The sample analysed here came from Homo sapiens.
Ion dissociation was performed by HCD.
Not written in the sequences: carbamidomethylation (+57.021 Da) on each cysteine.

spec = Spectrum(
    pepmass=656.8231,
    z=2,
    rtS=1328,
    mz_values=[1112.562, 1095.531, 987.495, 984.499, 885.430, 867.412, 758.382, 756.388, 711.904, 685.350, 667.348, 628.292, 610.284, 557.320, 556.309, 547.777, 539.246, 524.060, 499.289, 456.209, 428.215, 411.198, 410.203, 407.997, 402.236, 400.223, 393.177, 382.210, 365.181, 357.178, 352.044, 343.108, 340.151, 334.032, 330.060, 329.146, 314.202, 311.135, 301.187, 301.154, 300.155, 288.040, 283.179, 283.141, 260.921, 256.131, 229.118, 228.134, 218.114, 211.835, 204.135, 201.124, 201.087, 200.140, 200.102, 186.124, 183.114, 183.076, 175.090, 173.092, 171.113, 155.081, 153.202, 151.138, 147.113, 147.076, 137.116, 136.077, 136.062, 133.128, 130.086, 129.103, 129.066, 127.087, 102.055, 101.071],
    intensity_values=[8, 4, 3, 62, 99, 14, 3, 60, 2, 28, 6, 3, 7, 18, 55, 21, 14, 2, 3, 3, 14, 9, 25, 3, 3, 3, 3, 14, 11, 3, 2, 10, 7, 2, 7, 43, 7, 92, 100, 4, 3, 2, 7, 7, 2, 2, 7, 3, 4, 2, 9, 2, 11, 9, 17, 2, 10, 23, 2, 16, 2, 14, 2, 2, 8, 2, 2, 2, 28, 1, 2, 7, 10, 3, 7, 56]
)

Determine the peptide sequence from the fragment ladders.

Taking the precursor at m/z 656.8231 with its charge of 2+, we get a neutral mass of 1311.632 Da.

y ions in order from the C-terminus, measured from water plus a proton (19.018):
y1 147.113: +128.095 = K
y2 204.135: +57.022 = G
y3 301.187: +97.052 = P
y4 402.236: +101.049 = T
y5 499.289: +97.053 = P
y6 556.309: +57.020 = G
y7 685.350: +129.041 = E
y8 756.388: +71.038 = A
y9 885.430: +129.042 = E
y10 984.499: +99.069 = V
y11 1112.562: +128.063 = Q
Interval from the last y ion to the full peptide (MH+): 200.08 = maybe A + E; order not shown

b series, N-terminal end first, starting from the mass of a proton (1.007):
b2 201.087: +200.080 = maybe A + E; order not shown
b3 329.146: +128.059 = Q
b4 428.215: +99.069 = V
b6 628.292: +200.077 = maybe A + E; order not shown

Partial sequence: <gap 200.080>QVEAEGPTPGK.

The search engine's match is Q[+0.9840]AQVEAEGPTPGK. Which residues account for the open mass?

Q[+0.9840]A accounts for the 200.080 gap (calc. 200.080).
The whole peptide comes to 1311.631 Da, against 1311.632 measured.

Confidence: very high
Peaks accounted for: [(301.187, "y3"), (885.430, "y9"), (311.135, "b3-H2O"), (984.499, "y10"), (756.388, "y8"), (101.071, "Q immonium"), (556.309, "y6"), (329.146, "b3"), (685.350, "y7"), (410.203, "b4-H2O"), (183.076, "b2-H2O"), (547.777, "y11-H2O++"), (200.102, "int AQ"), (173.092, "a2"), (155.081, "int GP"), (428.215, "b4"), (867.412, "y9-H2O"), (539.246, "b5-H2O"), (201.087, "b2"), (204.135, "y2"), (200.140, "int QV-CO"), (147.113, "y1"), (1112.562, "y11"), (283.179, "y3-H2O"), (129.103, "y1-H2O"), (102.055, "a1"), (229.118, "int VE"), (610.284, "b6-H2O"), (667.348, "y7-H2O"), (301.154, "a3"), (1095.531, "y11-NH3"), (127.087, "int GP-CO"), (228.134, "int QV"), (499.289, "y5"), (402.236, "y4"), (628.292, "b6"), (300.155, "int VEA"), (357.178, "int QVE"), (201.124, "int VE-CO"), (256.131, "int GPT"), (186.124, "y2-H2O"), (130.086, "y1-NH3")]